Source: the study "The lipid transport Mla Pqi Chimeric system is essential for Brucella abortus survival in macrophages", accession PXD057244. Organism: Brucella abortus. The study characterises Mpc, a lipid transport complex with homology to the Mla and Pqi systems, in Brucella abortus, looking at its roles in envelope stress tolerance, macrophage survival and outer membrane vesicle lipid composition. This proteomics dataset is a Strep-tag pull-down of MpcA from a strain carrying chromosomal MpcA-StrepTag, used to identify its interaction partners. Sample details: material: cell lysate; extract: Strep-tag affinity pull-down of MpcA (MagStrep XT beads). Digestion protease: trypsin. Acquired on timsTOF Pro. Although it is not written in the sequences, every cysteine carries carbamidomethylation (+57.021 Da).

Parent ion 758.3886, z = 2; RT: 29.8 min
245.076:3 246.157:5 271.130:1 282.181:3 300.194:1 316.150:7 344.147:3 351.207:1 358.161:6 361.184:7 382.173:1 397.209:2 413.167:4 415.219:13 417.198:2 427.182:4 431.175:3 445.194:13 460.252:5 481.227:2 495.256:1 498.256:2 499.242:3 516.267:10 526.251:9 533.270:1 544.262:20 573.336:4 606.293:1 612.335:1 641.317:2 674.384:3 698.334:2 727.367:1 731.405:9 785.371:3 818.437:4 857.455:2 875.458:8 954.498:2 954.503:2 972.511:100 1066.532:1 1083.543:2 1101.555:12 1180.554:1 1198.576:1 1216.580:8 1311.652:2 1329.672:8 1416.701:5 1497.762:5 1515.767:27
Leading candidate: VSLDEPGSGTIVDAR - very high
Chemical formula: C63H106N18O25 | Calculated monoisotopic mass: 1514.7577 Da | Error: +3.3 ppm | Intensity explained: 88% | Backbone bonds with an ion: 13 of 14 | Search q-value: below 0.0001 | Protein's organism: Brucella abortus | Precursor neutral mass: 1514.763 Da | Stretches of unproven order: A14-R15
Marked peaks:
m/z 246.157: y_2
m/z 361.184: y_3
m/z 460.252: y_4
m/z 573.336: y_5
m/z 674.384: y_6
m/z 731.405: y_7
m/z 818.437: y_8
m/z 875.458: y_9
m/z 972.511: y_10
m/z 1101.555: y_11
m/z 1216.580: y_12
m/z 1329.672: y_13
m/z 1416.701: y_14
m/z 300.194: b_3
m/z 415.219: b_4
m/z 544.262: b_5
m/z 641.317: b_6
m/z 698.334: b_7
m/z 785.371: b_8
m/z 857.455: y_9-H2O
m/z 954.498: y_10-H2O
m/z 1083.543: y_11-H2O
m/z 1198.576: y_12-H2O
m/z 1311.652: y_13-H2O
m/z 282.181: b_3-H2O
m/z 397.209: b_4-H2O
m/z 526.251: b_5-H2O
m/z 516.267: a_5
m/z 1515.767: p
m/z 245.076: int DE
m/z 316.150: int SLD
m/z 358.161: int LDE
m/z 445.194: int SLDE